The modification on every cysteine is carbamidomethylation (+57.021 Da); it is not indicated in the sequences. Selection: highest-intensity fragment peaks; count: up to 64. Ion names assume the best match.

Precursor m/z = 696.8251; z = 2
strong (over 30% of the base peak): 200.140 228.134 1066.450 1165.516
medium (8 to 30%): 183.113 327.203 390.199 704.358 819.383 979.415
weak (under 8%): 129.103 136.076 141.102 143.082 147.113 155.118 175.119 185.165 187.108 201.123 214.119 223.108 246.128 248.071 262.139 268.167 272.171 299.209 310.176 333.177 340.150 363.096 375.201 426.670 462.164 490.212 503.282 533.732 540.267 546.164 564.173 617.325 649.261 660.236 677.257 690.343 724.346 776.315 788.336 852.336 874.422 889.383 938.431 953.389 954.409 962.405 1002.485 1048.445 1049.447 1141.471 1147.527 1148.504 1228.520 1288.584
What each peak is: 147.113: y1 +K, 262.139: y2 +D, 333.177: y3 +A, 390.199: y4 +G, 503.282: y5 +I, 617.325: y6 +N, 704.358: y7 +S, 819.383: y8 +D, 979.415: y9 +C, 490.212: y9++, 1066.450: y10 +S, 533.732: y10++, 1165.516: y11 +V, 228.134: b2 +NI, 327.203: b3 +V, 129.103: y1-H2O, 1048.445: y10-H2O, 310.176: b3-NH3, 1228.520: b12-H2O, 200.140: a2, 299.209: a3, 187.108: internal VS, 248.071: internal SC, 363.096: internal SCD, 462.164: internal VSCD, 1049.447: y10-H2O isotope
Proposed peptide: NIVSCDSNIGADK
Estimated probability: 0.99
Elemental formula: C55H93N17O23S; Backbone bonds with an ion: 11 of 12; Observed mass: 1391.636 Da

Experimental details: Recorded for this sample: run type: standard. Precursors were fragmented using HCD. No biological sample was used; the peptides were synthesised.